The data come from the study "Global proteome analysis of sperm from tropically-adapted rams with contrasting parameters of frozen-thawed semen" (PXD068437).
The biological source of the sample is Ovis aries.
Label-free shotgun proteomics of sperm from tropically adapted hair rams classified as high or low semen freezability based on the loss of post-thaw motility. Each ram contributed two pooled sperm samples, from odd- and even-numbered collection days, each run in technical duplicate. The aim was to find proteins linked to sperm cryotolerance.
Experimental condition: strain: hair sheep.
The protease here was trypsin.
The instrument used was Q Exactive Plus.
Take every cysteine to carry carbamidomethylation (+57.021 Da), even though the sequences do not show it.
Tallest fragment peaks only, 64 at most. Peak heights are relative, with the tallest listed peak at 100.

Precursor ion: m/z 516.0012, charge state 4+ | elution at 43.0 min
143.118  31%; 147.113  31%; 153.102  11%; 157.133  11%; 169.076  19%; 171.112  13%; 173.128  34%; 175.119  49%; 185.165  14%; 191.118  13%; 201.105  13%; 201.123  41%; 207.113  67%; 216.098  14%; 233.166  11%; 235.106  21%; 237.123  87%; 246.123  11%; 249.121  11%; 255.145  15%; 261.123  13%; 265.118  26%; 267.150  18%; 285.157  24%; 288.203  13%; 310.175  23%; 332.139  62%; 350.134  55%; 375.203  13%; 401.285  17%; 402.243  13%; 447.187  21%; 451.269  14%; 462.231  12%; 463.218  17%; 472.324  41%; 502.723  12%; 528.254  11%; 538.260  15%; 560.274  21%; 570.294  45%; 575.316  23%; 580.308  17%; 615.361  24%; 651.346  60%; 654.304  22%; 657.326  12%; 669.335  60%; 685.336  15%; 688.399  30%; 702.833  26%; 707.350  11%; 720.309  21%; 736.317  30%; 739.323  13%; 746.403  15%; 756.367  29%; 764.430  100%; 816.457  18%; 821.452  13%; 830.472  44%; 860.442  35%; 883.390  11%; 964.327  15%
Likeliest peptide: SFDIPPPPMDEKHPYYK
Estimated confidence: secure
Competing matches: none found
Modifications: none
Elemental formula: C97H137N21O27S
Calculated monoisotopic mass: 2059.9713 Da
Precursor mass error: +2.1 ppm
Cleavages seen: 11 of 16
Neutral mass: 2059.976 Da
Order taken from the database: S1-F2, P8-K12
What each peak is:
143.118  31% = ?; 147.113  31% = y1; 153.102  11% = ?; 157.133  11% = ?; 169.076  19% = ?; 171.112  13% = ?; 173.128  34% = ?; 175.119  49% = ?; 185.165  14% = ?; 191.118  13% = ?; 201.105  13% = ?; 201.123  41% = ?; 207.113  67% = a2; 216.098  14% = ?; 233.166  11% = ?; 235.106  21% = b2; 237.123  87% = y3²⁺; 246.123  11% = ?; 249.121  11% = ?; 255.145  15% = ?; 261.123  13% = ?; 265.118  26% = ?; 267.150  18% = ?; 285.157  24% = ?; 288.203  13% = ?; 310.175  23% = y2; 332.139  62% = ?; 350.134  55% = b3; 375.203  13% = ?; 401.285  17% = ?; 402.243  13% = ?; 447.187  21% = ?; 451.269  14% = ?; 462.231  12% = ?; 463.218  17% = b4; 472.324  41% = ?; 502.723  12% = ?; 528.254  11% = ?; 538.260  15% = ?; 560.274  21% = b5; 570.294  45% = y4; 575.316  23% = ?; 580.308  17% = ?; 615.361  24% = ?; 651.346  60% = ?; 654.304  22% = y10²⁺; 657.326  12% = b6; 669.335  60% = ?; 685.336  15% = ?; 688.399  30% = ?; 702.833  26% = y11²⁺; 707.350  11% = y5; 720.309  21% = ?; 736.317  30% = ?; 739.323  13% = ?; 746.403  15% = ?; 756.367  29% = ?; 764.430  100% = ?; 816.457  18% = ?; 821.452  13% = ?; 830.472  44% = ?; 860.442  35% = ?; 883.390  11% = ?; 964.327  15% = ?